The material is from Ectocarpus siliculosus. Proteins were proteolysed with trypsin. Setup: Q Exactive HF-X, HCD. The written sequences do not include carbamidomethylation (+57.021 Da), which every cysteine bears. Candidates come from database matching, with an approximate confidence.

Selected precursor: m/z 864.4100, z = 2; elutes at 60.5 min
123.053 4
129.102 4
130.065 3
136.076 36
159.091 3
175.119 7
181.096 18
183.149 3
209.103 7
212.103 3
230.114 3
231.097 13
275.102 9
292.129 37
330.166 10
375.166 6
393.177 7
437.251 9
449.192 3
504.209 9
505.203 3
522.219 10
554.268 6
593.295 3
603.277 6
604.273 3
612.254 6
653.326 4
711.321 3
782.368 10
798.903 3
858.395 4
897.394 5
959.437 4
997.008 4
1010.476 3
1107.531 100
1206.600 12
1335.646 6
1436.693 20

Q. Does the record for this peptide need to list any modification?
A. No modification to report.

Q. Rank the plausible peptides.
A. YQTEVPLDETDYVR (99%)

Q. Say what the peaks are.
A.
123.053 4 n/a
129.102 4 n/a
130.065 3 n/a
136.076 36 imm(Y)
159.091 3 n/a
175.119 7 y1+
181.096 18 n/a
183.149 3 n/a
209.103 7 n/a
212.103 3 QT-H2O internal
230.114 3 QT internal
231.097 13 TE internal
275.102 9 b2-NH3+
292.129 37 b2+
330.166 10 TEV internal
375.166 6 b3-H2O+
393.177 7 b3+
437.251 9 y3+
449.192 3 n/a
504.209 9 b4-H2O+
505.203 3 n/a
522.219 10 b4+
554.268 6 y9++
593.295 3 n/a
603.277 6 b5-H2O+
604.273 3 n/a
612.254 6 n/a
653.326 4 y5+
711.321 3 n/a
782.368 10 y6+
798.903 3 n/a
858.395 4 n/a
897.394 5 y7+
959.437 4 n/a
997.008 4 n/a
1010.476 3 y8+
1107.531 100 y9+
1206.600 12 y10+
1335.646 6 y11+
1436.693 20 y12+

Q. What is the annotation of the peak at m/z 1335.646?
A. Assignment for m/z 1335.646: y11+, i.e. the last 11 residues (EVPLDETDYVR), charge 1+.

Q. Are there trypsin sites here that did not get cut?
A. None were missed.

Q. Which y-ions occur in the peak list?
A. y1, y3, y5, y6, y7, y8, y9, y10, y11 and y12.

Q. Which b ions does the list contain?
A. b2, b3 and b4.